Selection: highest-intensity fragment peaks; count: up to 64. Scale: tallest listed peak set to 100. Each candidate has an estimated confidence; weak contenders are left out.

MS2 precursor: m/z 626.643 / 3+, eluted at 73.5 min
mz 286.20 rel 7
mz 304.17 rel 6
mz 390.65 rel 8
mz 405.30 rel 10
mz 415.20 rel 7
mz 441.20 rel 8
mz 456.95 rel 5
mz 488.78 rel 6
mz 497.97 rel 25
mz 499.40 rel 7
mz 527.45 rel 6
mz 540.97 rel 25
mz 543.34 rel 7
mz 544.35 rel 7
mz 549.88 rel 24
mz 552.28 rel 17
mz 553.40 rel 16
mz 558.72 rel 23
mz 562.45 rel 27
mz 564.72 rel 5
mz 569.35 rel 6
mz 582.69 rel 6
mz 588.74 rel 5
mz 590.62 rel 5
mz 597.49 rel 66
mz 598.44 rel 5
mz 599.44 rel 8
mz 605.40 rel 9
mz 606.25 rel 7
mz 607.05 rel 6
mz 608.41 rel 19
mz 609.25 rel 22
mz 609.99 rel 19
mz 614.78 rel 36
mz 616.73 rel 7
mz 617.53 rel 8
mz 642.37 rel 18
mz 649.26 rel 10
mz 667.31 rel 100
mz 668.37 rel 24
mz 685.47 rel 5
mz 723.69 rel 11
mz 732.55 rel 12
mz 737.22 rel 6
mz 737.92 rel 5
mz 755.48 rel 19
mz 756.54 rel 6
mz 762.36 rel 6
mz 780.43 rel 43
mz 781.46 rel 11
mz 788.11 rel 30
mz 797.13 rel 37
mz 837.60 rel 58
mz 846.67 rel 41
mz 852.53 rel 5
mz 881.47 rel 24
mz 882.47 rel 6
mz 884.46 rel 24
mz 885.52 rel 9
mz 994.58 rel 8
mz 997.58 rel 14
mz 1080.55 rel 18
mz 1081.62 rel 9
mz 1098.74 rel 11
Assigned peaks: 304.17 y2 +ER; 405.30 y3 +T; 552.28 y4 +M(+15.99); 667.31 y5 +D; 780.43 y6 +L; 881.47 y7 +T; 441.20 y7++; 994.58 y8 +L; 497.97 y8++; 562.45 y9++ +E; 732.55 y12++ +QVL; 797.13 y13++ +E; 846.67 y14++ +V; 415.20 b4; 543.34 b5 +Q; 642.37 b6 +V; 755.48 b7 +L; 884.46 b8 +E; 997.58 b9 +L; 499.40 b9++; 1098.74 b10 +T; 549.88 b10++; 788.11 b14++; 852.53 b15++ +E; 649.26 y5-H2O; 762.36 y6-H2O; 488.78 y8-H2O++; 609.99 y10-H2O++; 837.60 y14-H2O++; 540.97 b10-H2O++; 597.49 b11-H2O++; 756.54 b7 iso1; 781.46 y6 iso1; 882.47 y7 iso1; 885.52 b8 iso1
Putative peptide: GEVEQVLELTLDM(+15.99)TER (0.99)
Mods: oxidation on M13
Theoretical neutral mass: 1876.9088 Da
Share of listed intensity explained: 71%
Residues whose order the peaks leave open: G1-E2

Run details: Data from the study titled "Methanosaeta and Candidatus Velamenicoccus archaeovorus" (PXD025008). Recorded for this sample: run type: fraction series; organism: Methanosaeta and Candidatus Velamenicoccus archaeovorus (enrichment culture); material: cells; medium: methanogenic medium with limonene as carbon source; fraction: gel slice 02. Proteins were proteolysed with trypsin. Measured on LTQ Orbitrap Velos (CID). The fragment scans are low resolution (about ±0.5 m/z).